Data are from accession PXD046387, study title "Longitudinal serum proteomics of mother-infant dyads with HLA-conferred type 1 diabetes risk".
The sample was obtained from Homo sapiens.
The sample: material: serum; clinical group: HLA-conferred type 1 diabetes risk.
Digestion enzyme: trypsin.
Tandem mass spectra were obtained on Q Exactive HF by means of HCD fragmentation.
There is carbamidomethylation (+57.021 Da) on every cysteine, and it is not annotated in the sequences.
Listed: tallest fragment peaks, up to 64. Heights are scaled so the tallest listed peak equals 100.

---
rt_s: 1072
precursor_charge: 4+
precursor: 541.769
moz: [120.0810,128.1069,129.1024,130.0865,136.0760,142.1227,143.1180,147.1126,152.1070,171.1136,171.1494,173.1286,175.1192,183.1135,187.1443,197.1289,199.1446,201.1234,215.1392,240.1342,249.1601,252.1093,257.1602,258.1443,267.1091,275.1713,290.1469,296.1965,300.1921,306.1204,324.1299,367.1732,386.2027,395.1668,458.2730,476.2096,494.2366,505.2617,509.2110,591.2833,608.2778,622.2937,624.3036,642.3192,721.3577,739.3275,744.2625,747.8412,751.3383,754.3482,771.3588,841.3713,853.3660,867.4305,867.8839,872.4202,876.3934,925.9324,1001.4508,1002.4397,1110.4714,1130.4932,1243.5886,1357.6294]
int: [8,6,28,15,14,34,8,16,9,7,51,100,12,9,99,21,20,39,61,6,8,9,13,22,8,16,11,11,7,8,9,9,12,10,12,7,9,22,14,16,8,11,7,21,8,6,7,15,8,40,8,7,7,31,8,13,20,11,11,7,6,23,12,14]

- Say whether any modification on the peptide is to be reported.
  No, none to report.

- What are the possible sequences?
  ITVVAGEHNIEETEHTEQK (99%)

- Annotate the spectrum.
    129.1024 y_1-H2O+
  130.0865 y_1-NH3+
  143.1180 int VA-CO
  147.1126 y_1+
  171.1136 int VA
  171.1494 int VV-CO
  173.1286 int TV-CO
  183.1135 int TV-H2O
  187.1443 a_2+
  197.1289 b_2-H2O+
  199.1446 int VV
  201.1234 int TV
  215.1392 b_2+
  252.1093 int HN
  257.1602 y_2-H2O+
  258.1443 y_2-NH3+
  267.1091 int EH
  275.1713 y_2+
  296.1965 b_3-H2O+
  300.1921 int TVV
  306.1204 int GEH-H2O
  324.1299 int GEH
  386.2027 y_3-H2O+
  395.1668 int AGEH
  494.2366 int EHNI
  505.2617 y_4+
  622.2937 y_10++
  624.3036 y_5-H2O+
  642.3192 y_5+
  739.3275 y_12-NH3++
  747.8412 y_12++
  754.3482 y_6-NH3+
  771.3588 y_6+
  867.8839 y_15-NH3++
  872.4202 y_7+
  876.3934 y_15++
  925.9324 y_16++
  1001.4508 y_8+
  1130.4932 y_9+
  1243.5886 y_10+
  1357.6294 y_11+